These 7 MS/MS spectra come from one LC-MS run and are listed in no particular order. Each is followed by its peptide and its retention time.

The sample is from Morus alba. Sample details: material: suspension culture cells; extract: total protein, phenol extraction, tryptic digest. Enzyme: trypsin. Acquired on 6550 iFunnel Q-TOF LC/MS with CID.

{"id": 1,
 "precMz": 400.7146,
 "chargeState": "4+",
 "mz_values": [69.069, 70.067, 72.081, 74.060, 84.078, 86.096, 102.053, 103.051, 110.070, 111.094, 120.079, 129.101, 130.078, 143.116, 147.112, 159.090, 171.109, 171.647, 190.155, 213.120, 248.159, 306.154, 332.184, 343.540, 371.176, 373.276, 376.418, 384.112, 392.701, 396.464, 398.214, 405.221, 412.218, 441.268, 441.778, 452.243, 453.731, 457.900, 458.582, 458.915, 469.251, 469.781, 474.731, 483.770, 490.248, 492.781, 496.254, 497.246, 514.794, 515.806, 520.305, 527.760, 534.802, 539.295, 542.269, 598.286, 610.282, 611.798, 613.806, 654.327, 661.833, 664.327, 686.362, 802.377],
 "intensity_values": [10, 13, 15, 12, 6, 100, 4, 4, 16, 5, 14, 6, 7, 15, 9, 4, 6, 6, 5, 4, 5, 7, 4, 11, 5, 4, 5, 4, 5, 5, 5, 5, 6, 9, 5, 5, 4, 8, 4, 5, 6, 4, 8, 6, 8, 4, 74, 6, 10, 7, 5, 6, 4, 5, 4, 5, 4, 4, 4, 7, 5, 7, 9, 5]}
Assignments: y1 (147.112), y1++ (74.060), y2 (248.159), y5 (664.327), y7++ (474.731), y11++ (686.362), y12+++ (496.254), b5 (539.295), y1-H2O (129.101), Imm-P (70.067), Imm-L/I (86.096), Imm-H (110.070), Imm-F (120.079), Imm-W (159.090)
Sequence: IDRPGLFHTEWTK (98%)
RT: 53.3 min

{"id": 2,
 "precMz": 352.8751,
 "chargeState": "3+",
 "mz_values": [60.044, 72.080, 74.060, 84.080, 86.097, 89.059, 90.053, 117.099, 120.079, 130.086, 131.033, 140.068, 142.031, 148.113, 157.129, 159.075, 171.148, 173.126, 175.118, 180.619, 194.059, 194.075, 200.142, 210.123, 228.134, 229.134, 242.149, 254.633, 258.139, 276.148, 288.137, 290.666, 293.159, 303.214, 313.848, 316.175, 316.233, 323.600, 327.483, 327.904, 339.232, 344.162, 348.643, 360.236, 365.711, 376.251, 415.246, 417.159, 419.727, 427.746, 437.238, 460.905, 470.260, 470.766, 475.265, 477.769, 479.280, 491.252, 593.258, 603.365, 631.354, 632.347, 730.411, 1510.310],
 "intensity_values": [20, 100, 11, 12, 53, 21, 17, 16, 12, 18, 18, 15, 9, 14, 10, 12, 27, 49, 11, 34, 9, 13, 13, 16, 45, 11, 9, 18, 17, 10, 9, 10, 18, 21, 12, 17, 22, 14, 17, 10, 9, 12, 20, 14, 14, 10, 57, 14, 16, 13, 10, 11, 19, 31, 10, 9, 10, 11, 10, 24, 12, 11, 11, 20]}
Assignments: y1 (175.118), y2 (303.214), y3 (360.236), y3++ (180.619), y4 (475.265), y6 (631.354), y6++ (316.175), y7 (730.411), y7++ (365.711), y8++ (415.246), y9++ (479.280), b2 (228.134), y4-H2O++ (229.134), y9-NH3++ (470.766), b2-H2O (210.123), a2 (200.142), Imm-V (72.080), Imm-K-NH3 (84.080)
Sequence: VQVVGVDGKR (99%)
RT: 21.3 min

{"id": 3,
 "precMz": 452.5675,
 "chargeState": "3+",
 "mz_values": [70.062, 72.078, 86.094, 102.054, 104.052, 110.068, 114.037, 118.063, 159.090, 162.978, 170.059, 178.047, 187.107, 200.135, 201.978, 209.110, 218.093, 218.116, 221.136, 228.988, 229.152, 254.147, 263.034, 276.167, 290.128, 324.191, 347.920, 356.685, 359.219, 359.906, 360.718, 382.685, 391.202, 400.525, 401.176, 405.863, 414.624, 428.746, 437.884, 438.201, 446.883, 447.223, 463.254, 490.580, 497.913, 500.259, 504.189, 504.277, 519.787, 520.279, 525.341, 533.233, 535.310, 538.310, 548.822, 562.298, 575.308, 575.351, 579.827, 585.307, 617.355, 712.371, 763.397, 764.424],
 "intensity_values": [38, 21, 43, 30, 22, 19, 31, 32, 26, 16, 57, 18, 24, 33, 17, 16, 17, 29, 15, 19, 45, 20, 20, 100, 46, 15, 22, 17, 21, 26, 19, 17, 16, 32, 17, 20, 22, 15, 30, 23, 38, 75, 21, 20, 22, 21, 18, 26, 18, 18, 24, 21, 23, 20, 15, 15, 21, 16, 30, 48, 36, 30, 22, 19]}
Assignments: y2 (276.167), y4 (504.277), y5 (575.308), y6 (712.371), y6++ (356.685), y8++ (463.254), y9++ (519.787), y10++ (585.307), b6++ (391.202), b6-NH3++ (382.685), a2 (290.128), Imm-V (72.078), Imm-L/I (86.094), Imm-M (104.052), Imm-W (159.090)
Sequence: WMLNVHAIDTR (99%)
RT: 65.4 min

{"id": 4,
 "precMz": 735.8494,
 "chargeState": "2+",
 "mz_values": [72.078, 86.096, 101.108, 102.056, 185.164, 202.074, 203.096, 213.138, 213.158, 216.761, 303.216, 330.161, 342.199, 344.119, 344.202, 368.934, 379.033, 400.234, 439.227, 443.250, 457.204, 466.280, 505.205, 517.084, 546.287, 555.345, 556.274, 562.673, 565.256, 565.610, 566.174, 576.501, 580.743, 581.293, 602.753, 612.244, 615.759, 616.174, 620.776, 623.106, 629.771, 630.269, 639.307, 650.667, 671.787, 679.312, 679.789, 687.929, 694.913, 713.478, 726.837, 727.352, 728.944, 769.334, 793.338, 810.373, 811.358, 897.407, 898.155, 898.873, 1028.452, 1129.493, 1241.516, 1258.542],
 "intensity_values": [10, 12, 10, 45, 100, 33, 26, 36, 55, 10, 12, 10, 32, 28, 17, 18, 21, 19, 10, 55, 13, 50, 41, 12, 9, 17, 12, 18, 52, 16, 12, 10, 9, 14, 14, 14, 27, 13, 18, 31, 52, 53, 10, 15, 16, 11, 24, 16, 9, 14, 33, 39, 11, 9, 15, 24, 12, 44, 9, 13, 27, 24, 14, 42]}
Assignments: y2 (303.216), y3 (466.280), y4 (581.293), y6 (810.373), y7 (897.407), y8 (1028.452), y9 (1129.493), y9++ (565.256), y10 (1258.542), y10++ (629.771), y11++ (679.312), b2 (213.158), b3 (342.199), b4 (443.250), y6-NH3 (793.338), y10-NH3 (1241.516), y10-H2O++ (620.776), b5-H2O (556.274), a2 (185.164), parent-H2O++ (726.837), Imm-V (72.078), Imm-L/I (86.096), Imm-K (101.108), Imm-E (102.056), y10++ 13C (630.269)
Sequence: LVETMSNDDYRK (99%)
RT: 25.0 min

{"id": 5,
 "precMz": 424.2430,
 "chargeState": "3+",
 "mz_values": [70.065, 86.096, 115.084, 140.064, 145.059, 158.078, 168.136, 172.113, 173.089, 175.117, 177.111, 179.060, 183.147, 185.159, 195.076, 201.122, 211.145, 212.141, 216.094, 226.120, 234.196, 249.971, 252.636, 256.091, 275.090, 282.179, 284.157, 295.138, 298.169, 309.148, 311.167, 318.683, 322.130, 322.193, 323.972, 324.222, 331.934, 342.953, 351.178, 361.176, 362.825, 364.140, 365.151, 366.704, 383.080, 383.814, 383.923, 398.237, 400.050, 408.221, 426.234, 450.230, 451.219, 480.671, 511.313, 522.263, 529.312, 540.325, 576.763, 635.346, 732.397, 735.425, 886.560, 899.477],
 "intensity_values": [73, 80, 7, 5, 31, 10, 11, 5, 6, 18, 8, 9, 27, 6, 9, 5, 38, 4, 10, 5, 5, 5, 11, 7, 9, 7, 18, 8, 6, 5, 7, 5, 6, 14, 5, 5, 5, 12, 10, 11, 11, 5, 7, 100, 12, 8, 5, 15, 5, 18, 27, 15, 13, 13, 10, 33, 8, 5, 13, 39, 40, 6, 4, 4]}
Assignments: y1 (175.117), y2 (322.193), y3 (451.219), y3++ (226.120), y4 (522.263), y5 (635.346), y6 (732.397), y6++ (366.704), b2 (145.059), b3 (216.094), b5 (426.234), y4-H2O++ (252.636), b4-H2O (295.138), b5-H2O (408.221), a5 (398.237), internal-PL-CO (183.147), internal-PL (211.145), internal-APL (282.179), Imm-P (70.065), Imm-L/I (86.096)
Sequence: SGAPLIPLAEFR (99%)
RT: 84.8 min

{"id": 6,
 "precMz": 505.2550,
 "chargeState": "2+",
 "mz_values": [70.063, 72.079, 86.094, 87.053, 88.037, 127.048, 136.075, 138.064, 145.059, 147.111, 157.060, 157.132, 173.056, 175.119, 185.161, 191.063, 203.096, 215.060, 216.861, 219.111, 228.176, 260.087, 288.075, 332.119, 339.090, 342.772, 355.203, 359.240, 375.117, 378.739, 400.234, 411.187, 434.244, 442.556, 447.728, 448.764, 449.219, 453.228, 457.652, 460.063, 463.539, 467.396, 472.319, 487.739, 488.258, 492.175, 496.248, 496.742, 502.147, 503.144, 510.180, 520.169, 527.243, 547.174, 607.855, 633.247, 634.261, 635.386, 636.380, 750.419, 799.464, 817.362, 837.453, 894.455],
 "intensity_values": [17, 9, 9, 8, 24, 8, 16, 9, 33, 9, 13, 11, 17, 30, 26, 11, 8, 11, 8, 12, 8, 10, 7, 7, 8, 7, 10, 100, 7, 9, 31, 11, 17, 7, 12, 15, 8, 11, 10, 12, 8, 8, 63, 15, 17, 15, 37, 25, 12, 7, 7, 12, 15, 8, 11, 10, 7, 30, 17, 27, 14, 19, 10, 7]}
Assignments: y1 (175.119), y3 (359.240), y4 (472.319), y5 (635.386), y6 (750.419), y7 (837.453), y8 (894.455), b2 (173.056), b3 (260.087), b4 (375.117), b5-H2O (520.169), b6-H2O (633.247), b8-H2O (817.362), a2 (145.059), parent-H2O++ (496.248), parent-NH3++ (496.742), Imm-L/I (86.094), Imm-Y (136.075)
Sequence: DGSDYIALR (99%)
RT: 42.9 min

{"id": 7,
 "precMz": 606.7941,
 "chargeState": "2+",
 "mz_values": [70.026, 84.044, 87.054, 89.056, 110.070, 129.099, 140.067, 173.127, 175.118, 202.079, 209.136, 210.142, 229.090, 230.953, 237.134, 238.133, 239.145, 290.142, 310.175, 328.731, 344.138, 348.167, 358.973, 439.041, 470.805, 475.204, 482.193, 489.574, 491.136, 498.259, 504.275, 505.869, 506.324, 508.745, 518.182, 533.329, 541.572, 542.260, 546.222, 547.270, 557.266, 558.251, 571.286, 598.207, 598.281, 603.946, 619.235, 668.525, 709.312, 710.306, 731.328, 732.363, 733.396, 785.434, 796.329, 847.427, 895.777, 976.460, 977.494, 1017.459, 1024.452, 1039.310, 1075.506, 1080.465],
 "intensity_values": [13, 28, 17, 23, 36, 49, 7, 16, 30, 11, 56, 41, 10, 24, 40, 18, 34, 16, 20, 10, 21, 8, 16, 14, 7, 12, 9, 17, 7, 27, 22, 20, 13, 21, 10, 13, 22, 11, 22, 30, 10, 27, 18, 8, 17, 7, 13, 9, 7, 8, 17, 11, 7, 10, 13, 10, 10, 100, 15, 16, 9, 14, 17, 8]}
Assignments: y1 (175.118), y2 (290.142), y4 (504.275), y7 (847.427), y8 (976.460), y9 (1075.506), b2 (237.134), b6 (709.312), b3-H2O (348.167), a2 (209.136), parent-NH3++ (598.281), Imm-E-H2O (84.044), Imm-H (110.070)
Sequence: HVEDLDTIDR (99%)
RT: 30.7 min